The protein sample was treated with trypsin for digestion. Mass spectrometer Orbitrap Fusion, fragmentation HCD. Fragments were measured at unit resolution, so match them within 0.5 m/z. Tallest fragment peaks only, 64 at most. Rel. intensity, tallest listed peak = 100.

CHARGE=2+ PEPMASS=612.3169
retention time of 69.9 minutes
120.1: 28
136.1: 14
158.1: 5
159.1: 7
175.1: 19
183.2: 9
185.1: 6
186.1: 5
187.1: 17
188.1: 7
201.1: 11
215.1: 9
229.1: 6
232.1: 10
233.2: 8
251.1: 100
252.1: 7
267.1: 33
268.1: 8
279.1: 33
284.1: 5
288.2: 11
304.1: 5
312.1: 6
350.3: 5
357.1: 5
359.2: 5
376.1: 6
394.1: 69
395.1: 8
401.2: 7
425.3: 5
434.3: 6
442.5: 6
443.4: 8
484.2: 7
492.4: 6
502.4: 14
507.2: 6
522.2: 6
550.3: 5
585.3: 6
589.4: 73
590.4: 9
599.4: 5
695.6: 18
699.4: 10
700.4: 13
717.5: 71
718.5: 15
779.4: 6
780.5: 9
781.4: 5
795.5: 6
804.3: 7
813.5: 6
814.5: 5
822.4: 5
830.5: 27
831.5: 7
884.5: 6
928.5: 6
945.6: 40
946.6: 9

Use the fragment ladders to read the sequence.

The precursor m/z of 612.3169 at charge 2+ translates to a neutral mass of 1222.619 Da.

The y series goes from the C-terminus, and its starting value is water plus a proton (19.018):
y1 175.1: +156.1 = R
y2 288.2: +113.1 = L/I
y3 401.2: +113.0 = L/I
y4 502.4: +101.2 = T
y5 589.4: +87.0 = S
y6 717.5: +128.1 = K/Q
y7 830.5: +113.0 = L/I
y8 945.6: +115.1 = D
The gap from the last y ion to the whole peptide (MH+) is 278.0, which corresponds to a gap (could be D + Y, or F + M, or M + M(+15.99), in either order)

b ladder as read from the N-terminus, with a proton (1.007) as the base:
b2 279.1: +278.1 = a gap (could be D + Y, or F + M, or M + M(+15.99), in either order)
b3 394.1: +115.0 = D
b4 507.2: +113.1 = L/I

From these steps alone: <278.1>DL(K/Q)STLLR. L = Leu or Ile.

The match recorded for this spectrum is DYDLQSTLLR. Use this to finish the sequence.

Gap 278.1 -> DY (278.090)
The whole peptide comes to 1222.619 Da, against 1222.619 measured.

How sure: 0.99
Matched peaks: 136.1 [immonium Y], 158.1 [y1-NH3], 175.1 [y1], 251.1 [a2], 279.1 [b2], 288.2 [y2], 376.1 [b3-H2O], 394.1 [b3], 395.1 [b3 isotope], 401.2 [y3], 502.4 [y4], 507.2 [b4], 589.4 [y5], 590.4 [y5 isotope], 699.4 [y6-H2O], 700.4 [y6-NH3], 717.5 [y6], 718.5 [y6 isotope], 813.5 [y7-NH3], 830.5 [y7], 831.5 [y7 isotope], 928.5 [y8-NH3], 945.6 [y8], 946.6 [y8 isotope]